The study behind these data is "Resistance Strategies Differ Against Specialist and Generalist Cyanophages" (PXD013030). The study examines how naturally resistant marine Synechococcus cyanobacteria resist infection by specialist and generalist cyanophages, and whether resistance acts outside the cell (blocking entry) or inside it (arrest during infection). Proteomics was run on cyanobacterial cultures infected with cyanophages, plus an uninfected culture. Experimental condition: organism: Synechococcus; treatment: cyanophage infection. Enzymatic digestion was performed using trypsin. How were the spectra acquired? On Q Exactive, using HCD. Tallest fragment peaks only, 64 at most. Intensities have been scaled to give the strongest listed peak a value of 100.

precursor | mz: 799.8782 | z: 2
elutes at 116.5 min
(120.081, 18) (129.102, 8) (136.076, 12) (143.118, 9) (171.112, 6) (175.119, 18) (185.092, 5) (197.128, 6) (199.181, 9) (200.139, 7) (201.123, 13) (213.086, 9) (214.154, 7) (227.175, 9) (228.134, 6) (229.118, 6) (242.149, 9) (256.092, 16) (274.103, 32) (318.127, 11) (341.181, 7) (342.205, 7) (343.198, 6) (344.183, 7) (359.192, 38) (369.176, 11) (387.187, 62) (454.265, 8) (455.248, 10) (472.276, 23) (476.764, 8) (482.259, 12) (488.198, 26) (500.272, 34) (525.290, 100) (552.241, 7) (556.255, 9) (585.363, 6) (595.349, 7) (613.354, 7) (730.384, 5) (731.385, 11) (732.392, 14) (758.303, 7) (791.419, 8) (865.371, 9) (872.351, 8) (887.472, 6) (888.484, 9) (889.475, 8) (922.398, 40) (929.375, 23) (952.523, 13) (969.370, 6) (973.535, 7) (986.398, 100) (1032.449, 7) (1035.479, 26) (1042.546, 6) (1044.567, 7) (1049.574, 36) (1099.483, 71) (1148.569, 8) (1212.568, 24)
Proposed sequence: GTDIILGGNSDYM[+15.9949]AR
Confidence: 0.99
Other candidates: none
Modified residues: oxidation on M13
Cleavages seen: 8 of 14
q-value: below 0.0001
Residues the ladder does not order: G1-D3, N9-D11, Y12-A14
Interpreted peaks: [(136.08, "imm Y"), (143.12, "int LG-CO"), (171.11, "int LG"), (175.12, "y1"), (199.18, "int II-CO"), (201.12, "int DI-CO"), (227.18, "int II"), (228.13, "int LGG"), (229.12, "int DI"), (256.09, "b3-H2O"), (274.10, "b3"), (342.21, "int DII"), (359.19, "a4"), (369.18, "b4-H2O"), (387.19, "b4"), (472.28, "a5"), (482.26, "b5-H2O"), (500.27, "b5"), (556.26, "y4"), (585.36, "a6"), (595.35, "b6-H2O"), (613.35, "b6"), (872.35, "y7"), (922.40, "y9-CH4SO"), (929.38, "y8"), (969.37, "y9-NH3"), (986.40, "y9"), (1035.48, "y10-CH4SO"), (1099.48, "y10"), (1148.57, "y11-CH4SO"), (1212.57, "y11")]